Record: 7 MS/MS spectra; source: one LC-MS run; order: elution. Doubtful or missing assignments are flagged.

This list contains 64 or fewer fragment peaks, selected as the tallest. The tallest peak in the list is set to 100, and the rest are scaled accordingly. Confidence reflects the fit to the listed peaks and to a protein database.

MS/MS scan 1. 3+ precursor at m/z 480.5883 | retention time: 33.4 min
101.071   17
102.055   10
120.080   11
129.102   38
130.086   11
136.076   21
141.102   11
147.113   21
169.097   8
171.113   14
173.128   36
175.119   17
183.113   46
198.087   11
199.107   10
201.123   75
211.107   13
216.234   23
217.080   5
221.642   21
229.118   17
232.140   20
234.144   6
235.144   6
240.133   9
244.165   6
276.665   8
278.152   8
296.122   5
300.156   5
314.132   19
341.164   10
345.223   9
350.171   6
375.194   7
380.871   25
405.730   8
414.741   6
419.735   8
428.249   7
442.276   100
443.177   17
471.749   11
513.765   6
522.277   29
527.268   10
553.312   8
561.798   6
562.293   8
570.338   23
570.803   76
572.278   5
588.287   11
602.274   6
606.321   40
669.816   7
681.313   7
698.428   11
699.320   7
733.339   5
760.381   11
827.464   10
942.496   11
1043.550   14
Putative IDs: no reliable match

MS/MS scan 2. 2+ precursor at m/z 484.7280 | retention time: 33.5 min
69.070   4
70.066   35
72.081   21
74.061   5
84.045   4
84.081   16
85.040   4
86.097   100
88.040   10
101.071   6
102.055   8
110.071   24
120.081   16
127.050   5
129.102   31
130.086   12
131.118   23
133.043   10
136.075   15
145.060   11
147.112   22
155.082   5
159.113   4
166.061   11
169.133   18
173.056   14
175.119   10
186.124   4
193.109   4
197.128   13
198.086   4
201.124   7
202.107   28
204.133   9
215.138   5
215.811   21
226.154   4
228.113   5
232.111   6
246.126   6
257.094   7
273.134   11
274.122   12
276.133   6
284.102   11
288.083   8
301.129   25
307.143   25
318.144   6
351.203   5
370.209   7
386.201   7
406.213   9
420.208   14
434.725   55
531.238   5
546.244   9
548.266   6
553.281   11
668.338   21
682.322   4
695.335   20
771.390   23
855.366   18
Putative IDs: {"IC(cam)FQSEGK": "highly likely, 95%"}
What each peak is: 84.045 [immonium E-H2O], 84.081 [immonium K-NH3], 86.097 [immonium L/I], 101.071 [immonium Q], 102.055 [immonium E], 120.081 [immonium F], 129.102 [y1-H2O], 130.086 [y1-NH3], 133.043 [immonium C(cam)], 147.112 [y1], 186.124 [y2-H2O], 204.133 [y2], 246.126 [a2], 274.122 [b2], 420.208 [y4], 531.238 [b4-H2O], 548.266 [y5], 695.335 [y6], 855.366 [y7]

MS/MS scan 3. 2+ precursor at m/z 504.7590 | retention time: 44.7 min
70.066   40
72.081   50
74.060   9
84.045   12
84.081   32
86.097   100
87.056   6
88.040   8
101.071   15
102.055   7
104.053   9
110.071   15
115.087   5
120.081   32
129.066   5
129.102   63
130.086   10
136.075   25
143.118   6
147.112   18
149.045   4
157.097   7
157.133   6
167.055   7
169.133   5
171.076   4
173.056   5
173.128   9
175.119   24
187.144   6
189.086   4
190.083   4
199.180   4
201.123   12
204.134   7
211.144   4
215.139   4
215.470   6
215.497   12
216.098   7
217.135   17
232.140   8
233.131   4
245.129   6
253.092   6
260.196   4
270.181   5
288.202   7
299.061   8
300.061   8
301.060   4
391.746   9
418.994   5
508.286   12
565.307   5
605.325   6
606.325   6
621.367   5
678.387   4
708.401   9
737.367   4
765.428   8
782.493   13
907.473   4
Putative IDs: {"NESLNYLR": "more likely than not, 70%"}
What each peak is: 84.045 [immonium E-H2O], 86.097 [immonium L/I], 87.056 [a1], 102.055 [immonium E], 136.075 [immonium Y], 175.119 [y1], 216.098 [a2], 288.202 [y2], 565.307 [y4], 678.387 [y5], 765.428 [y6]

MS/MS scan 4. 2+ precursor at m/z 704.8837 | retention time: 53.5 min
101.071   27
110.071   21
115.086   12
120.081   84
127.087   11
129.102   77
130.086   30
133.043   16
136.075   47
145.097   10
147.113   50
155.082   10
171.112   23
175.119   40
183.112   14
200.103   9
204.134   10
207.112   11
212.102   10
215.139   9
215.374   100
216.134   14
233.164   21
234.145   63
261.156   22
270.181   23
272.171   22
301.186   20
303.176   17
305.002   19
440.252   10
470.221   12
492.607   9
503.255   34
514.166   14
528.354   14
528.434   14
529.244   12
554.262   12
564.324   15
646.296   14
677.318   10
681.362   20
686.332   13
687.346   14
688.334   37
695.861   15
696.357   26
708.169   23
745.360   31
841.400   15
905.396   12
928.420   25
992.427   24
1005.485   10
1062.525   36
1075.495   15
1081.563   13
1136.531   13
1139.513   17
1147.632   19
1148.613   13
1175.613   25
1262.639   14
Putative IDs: {"LFFRPEQSGLSK": "more likely than not, 80%"}
What each peak is: 101.071 [immonium Q], 120.081 [immonium F], 129.102 [y1-H2O], 130.086 [y1-NH3], 147.113 [y1], 216.134 [y2-H2O], 233.164 [a2], 234.145 [y2], 261.156 [b2], 503.255 [b8²⁺], 564.324 [b4], 695.861 [prec-H2O²⁺], 696.357 [prec-NH3²⁺], 1062.525 [b9], 1148.613 [y10], 1175.613 [b10], 1262.639 [b11]

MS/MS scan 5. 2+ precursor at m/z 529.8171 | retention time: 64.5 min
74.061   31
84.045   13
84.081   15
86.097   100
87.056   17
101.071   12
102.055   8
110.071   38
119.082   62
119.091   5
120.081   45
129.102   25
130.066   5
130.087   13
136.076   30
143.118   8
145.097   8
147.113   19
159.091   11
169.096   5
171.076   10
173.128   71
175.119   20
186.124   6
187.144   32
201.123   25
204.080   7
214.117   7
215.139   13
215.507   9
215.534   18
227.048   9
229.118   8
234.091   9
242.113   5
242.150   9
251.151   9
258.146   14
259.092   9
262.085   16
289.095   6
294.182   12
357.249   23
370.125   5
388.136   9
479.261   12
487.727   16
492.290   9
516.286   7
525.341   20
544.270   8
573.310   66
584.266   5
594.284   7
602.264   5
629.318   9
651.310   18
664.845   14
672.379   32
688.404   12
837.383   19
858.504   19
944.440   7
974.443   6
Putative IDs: {"SLGLYPAPLK": "highly likely, 85%"}
What each peak is: 84.081 [immonium K-NH3], 86.097 [immonium L/I], 129.102 [y1-H2O], 130.087 [y1-NH3], 136.076 [immonium Y], 147.113 [y1], 173.128 [a2], 201.123 [b2], 258.146 [b3], 357.249 [y3], 516.286 [b5-H2O], 525.341 [y5], 688.404 [y6], 858.504 [y8]

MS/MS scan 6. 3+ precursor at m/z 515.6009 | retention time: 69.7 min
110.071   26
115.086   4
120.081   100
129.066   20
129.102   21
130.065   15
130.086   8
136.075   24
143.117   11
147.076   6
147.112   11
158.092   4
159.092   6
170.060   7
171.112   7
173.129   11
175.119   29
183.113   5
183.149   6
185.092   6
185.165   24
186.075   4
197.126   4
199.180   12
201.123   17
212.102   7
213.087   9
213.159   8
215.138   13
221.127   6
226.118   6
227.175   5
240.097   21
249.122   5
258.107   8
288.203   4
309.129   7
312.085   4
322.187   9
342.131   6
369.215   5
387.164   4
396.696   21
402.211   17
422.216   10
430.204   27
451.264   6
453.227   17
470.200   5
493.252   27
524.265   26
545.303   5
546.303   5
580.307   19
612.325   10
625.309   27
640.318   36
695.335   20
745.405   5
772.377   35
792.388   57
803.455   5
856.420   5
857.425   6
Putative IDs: {"HGNLAFIPDEIYR": "almost certain, 99%"}
What each peak is: 110.071 [immonium H], 120.081 [immonium F], 136.075 [immonium Y], 158.092 [y1-NH3], 175.119 [y1], 185.092 [int(PD-CO)], 213.087 [int(PD)], 309.129 [b3], 342.131 [int(PDE)], 396.696 [y6²⁺], 422.216 [b4], 451.264 [y3], 493.252 [b5], 580.307 [y4], 612.325 [a6], 640.318 [b6], 695.335 [y5], 792.388 [y6]

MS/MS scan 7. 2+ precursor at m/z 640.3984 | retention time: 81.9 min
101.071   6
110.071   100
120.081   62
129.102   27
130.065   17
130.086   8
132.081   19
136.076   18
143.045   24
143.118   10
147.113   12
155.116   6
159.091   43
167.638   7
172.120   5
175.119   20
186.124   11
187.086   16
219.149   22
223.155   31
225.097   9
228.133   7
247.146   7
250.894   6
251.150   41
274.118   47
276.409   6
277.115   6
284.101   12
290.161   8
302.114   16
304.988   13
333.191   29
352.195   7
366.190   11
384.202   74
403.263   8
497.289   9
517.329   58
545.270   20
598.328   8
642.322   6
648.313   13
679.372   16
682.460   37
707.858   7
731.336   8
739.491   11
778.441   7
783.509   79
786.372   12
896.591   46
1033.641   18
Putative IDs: no peptide assigned

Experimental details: Digestion: trypsin. Mass spectrometer Q Exactive HF-X, fragmentation HCD.